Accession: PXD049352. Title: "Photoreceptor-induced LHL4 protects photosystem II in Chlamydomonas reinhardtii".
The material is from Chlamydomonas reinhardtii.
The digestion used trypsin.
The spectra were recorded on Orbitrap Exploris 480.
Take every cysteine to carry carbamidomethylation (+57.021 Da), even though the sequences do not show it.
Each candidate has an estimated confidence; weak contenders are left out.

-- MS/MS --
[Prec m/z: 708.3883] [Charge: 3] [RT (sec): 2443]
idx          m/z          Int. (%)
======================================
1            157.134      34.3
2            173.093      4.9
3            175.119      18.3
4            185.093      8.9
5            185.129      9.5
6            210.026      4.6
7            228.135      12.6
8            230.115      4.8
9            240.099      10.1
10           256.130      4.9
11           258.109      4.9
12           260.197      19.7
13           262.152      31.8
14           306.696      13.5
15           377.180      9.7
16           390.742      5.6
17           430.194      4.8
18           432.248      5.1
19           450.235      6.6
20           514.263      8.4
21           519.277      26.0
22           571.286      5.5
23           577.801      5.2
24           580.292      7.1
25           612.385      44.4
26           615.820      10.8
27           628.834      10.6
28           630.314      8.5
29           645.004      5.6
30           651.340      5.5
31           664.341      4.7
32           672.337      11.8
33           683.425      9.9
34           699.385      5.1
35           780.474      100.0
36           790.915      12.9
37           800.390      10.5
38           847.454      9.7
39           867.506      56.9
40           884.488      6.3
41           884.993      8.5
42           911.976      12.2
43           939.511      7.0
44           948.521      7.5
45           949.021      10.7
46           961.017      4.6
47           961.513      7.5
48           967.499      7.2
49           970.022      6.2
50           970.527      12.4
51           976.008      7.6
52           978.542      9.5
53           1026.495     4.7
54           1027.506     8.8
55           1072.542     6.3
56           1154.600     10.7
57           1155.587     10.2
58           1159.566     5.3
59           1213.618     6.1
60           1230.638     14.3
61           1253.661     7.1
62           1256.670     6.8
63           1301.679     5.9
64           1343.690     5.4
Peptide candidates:
1. GAVQTKDSRAIESPAPGIVAR 90%
PTMs: none
Chemical formula: C90H155N29O30
Theoretical neutral mass: 2122.1495 Da
Mass error: -3.0 ppm
Intensity explained: 51%
Backbone bonds with an ion: 8 of 20
From protein: ATP synthase subunit alpha, chloroplastic (atpA, P26526)
Residues: 120-140
Organism: Chlamydomonas reinhardtii
Observed mass: 2122.143 Da
Fragment annotation: 157.134 -> int. AI-CO | 175.119 -> y1 | 185.093 -> int. SP | 185.129 -> int. AI | 228.135 -> b3 | 230.115 -> int. QT | 256.130 -> int. SPA | 306.696 -> y6++ | 390.742 -> y8++ | 612.385 -> y6 | 628.834 -> b12++ | 683.425 -> y7 | 780.474 -> y8 | 867.506 -> y9 | 884.488 -> y17++ | 884.993 -> y17++ isotope | 939.511 -> b19++ | 948.521 -> y18++ | 949.021 -> y18++ isotope | 978.542 -> y10-H2O | 1256.670 -> b12 | 1343.690 -> b13